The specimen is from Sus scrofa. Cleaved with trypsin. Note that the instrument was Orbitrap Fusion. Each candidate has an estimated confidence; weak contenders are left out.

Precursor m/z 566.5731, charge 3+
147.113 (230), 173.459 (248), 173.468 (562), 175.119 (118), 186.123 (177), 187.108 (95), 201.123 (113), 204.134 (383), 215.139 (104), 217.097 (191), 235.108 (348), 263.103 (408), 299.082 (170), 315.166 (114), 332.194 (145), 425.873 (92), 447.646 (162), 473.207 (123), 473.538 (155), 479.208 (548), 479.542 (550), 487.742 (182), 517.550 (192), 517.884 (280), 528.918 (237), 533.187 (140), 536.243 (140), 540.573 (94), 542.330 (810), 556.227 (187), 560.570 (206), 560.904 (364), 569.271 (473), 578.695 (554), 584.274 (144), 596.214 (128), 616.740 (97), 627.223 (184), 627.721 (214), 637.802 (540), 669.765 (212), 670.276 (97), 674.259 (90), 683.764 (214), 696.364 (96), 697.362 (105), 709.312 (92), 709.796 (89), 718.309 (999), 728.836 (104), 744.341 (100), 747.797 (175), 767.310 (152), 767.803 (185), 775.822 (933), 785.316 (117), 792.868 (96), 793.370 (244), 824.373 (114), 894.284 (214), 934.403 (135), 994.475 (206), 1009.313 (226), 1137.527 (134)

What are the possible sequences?
FDC[Carboxymethyl]HYC[Carboxymethyl]RDPLQGK [99%]

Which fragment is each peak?
147.113 y1
204.134 y2
332.194 y3
542.330 y5
487.742 y8++
1137.527 y9
569.271 y9++
637.802 y10++
718.309 y11++
479.208 y11+++
775.822 y12++
517.550 y12+++
263.103 b2
578.695 b8++
627.223 b9++
683.764 b10++
747.797 b11++
186.123 y2-H2O
187.108 y2-NH3
315.166 y3-NH3
709.796 y11-NH3++
235.108 a2
560.570 p-H2O+++
299.082 internal C[Carboxymethyl]H
596.214 internal YC[Carboxymethyl]RD
479.542 y11+++ 13C
517.884 y12+++ 13C
560.904 p-H2O+++ 13C
627.721 b9++ 13C